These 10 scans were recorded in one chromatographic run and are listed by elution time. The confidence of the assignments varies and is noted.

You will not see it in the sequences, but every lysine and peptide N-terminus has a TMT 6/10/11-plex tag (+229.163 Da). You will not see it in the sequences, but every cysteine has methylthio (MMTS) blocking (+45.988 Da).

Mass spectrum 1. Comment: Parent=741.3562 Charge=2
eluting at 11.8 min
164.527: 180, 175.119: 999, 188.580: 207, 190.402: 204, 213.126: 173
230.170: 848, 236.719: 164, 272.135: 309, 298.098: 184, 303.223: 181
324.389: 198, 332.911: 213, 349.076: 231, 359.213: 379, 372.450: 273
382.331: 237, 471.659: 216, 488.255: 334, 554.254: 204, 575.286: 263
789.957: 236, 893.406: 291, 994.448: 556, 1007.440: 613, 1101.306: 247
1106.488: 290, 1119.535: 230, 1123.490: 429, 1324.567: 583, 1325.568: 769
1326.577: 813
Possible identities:
1. EESSSSGNVSNR	90%
Modified residues: only the fixed ones
Matched intensity: 45%
Neutral mass: 1480.698 Da
Peak annotations:
175.119,y1
230.170,intact tag
272.135,y2-NH3
359.213,b1
488.255,b2
575.286,b3
893.406,b7
994.448,y10
1007.440,b8
1123.490,y11

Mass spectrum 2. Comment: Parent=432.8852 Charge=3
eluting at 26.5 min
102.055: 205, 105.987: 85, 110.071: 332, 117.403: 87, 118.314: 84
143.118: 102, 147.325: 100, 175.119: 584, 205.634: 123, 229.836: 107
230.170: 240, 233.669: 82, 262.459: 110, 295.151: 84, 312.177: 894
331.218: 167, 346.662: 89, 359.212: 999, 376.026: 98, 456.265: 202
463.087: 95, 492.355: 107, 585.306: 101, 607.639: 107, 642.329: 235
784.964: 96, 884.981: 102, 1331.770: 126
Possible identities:
1. EPEGLDDHR	90%
Modified residues: only the fixed ones
Matched intensity: 70%
Neutral mass: 1295.634 Da
Peak annotations:
102.055,immonium E
110.071,immonium H
175.119,y1
230.170,intact tag
295.151,y2-NH3
312.177,y2
331.218,a1
359.212,b1
456.265,b2
585.306,b3
642.329,b4

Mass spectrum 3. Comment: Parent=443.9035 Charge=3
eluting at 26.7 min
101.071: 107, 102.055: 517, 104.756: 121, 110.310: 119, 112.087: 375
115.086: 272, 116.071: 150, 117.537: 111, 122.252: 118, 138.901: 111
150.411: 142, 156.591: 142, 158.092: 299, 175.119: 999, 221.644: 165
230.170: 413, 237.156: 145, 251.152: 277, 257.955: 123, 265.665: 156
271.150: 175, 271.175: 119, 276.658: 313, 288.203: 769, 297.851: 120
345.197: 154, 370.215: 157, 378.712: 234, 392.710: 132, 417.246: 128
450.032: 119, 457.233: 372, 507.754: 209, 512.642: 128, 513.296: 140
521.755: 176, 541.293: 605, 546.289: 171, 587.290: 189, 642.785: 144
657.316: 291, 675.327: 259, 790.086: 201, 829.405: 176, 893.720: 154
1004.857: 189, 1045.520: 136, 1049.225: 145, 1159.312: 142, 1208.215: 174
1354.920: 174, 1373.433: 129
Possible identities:
1. DRGPEEELR	98%
Modified residues: only the fixed ones
Matched intensity: 55%
Neutral mass: 1328.689 Da
Peak annotations:
102.055,immonium E
112.087,immonium R-NH3
158.092,y1-NH3
175.119,y1
230.170,intact tag
251.152,b2^2
271.150,b3-NH3^2
271.175,y2-NH3
288.203,y2
345.197,b1
392.710,b5^2
417.246,y3
457.233,b6^2
521.755,b7^2
541.293,b3-NH3
546.289,y4
657.316,y5-H2O
675.327,y5
829.405,y7

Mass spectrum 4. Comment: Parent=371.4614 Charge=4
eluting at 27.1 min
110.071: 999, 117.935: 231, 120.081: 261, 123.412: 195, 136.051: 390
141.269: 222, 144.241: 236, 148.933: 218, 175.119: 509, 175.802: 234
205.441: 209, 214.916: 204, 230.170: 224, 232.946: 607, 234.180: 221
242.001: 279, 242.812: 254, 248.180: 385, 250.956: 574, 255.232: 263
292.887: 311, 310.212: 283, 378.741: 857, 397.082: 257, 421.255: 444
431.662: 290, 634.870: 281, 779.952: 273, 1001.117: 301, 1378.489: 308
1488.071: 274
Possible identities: unassigned
Neutral mass: 1481.816 Da

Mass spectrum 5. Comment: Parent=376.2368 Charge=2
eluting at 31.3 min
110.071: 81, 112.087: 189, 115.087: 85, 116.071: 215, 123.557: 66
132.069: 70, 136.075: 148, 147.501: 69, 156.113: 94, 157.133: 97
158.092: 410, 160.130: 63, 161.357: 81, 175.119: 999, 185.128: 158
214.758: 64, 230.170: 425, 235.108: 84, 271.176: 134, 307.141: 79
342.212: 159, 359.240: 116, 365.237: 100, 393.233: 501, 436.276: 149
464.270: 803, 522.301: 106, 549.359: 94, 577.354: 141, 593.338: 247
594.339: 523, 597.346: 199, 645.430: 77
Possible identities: no confident match
Neutral mass: 750.459 Da

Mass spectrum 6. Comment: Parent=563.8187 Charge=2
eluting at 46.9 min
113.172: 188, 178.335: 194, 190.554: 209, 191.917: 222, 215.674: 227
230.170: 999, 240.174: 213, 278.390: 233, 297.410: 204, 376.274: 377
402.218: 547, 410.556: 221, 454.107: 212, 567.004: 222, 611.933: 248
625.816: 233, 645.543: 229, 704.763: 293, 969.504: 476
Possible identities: no reliable match
Neutral mass: 1125.623 Da

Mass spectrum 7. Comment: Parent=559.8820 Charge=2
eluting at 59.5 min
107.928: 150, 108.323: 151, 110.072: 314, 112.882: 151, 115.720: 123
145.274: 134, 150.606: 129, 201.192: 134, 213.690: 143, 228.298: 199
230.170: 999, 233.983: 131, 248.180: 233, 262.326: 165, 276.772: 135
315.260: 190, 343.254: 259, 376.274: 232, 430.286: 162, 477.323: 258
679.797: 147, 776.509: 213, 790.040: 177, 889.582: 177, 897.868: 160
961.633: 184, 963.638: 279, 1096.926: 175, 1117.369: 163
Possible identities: not identified
Neutral mass: 1117.749 Da

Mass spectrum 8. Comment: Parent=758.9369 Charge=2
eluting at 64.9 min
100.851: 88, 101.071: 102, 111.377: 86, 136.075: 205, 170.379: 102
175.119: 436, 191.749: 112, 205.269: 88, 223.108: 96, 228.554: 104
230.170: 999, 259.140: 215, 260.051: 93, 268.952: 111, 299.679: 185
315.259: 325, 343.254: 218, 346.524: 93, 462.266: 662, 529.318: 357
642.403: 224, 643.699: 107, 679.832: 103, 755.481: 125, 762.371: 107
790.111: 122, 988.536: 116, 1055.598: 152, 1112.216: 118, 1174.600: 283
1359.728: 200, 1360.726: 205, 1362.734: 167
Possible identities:
1. IGELLGQDSVTR	60%
Neutral mass: 1515.859 Da
Peak annotations:
101.071,immonium Q
175.119,y1
230.170,intact tag
259.140,y2-NH3
315.259,a1
343.254,b1
462.266,y4
529.318,b3
642.403,b4
755.481,b5
762.371,y7
988.536,y9
1055.598,b8
1174.600,y11

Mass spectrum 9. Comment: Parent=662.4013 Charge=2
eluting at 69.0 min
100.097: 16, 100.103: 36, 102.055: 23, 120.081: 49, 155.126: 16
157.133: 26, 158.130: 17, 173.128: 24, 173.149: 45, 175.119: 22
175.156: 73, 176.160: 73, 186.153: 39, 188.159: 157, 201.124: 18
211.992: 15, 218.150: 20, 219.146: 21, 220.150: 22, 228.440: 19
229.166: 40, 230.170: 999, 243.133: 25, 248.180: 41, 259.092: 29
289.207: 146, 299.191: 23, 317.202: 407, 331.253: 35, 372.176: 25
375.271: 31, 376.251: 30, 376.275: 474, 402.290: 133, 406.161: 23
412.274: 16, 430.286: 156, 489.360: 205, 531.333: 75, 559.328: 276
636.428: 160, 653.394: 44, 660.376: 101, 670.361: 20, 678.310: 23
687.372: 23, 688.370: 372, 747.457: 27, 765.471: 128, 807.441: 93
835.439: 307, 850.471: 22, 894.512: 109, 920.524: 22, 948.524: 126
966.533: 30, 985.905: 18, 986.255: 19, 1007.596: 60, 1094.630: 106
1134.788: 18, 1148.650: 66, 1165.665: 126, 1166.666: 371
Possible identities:
1. SLEEFIK	90%
Modified residues: only the fixed ones
Matched intensity: 73%
Neutral mass: 1322.788 Da
Peak annotations:
102.055,immonium E
120.081,immonium F
230.170,intact tag
243.133,int(LE)
259.092,int(EE)
289.207,a1
317.202,b1
372.176,int(LEE)
376.275,y1
402.290,a2
406.161,int(EEF)
412.274,b2-H2O
430.286,b2
489.360,y2
531.333,a3
559.328,b3
636.428,y3
653.394,prec-H2O^2
660.376,a4
670.361,b4-H2O
688.370,b4
747.457,y4-H2O
765.471,y4
807.441,a5
835.439,b5
894.512,y5
920.524,a6
948.524,b6
1007.596,y6

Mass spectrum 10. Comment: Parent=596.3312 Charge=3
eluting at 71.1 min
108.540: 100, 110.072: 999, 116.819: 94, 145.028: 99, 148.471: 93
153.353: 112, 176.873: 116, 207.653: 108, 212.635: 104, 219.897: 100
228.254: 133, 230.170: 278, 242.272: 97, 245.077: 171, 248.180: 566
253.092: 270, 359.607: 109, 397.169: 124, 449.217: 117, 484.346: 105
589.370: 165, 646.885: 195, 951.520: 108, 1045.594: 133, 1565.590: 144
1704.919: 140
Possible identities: no peptide assigned
Neutral mass: 1785.972 Da

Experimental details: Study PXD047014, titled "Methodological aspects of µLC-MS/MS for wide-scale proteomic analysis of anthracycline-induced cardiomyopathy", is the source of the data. Sample: Oryctolagus cuniculus. Sample conditions: strain: New Zealand White; material: left ventricular myocardium; tmt channels: daunorubicin-treated and saline control, 3 animals each. The proteins had been digested by trypsin. Peptides were fragmented with HCD and the spectra were recorded on Q Exactive.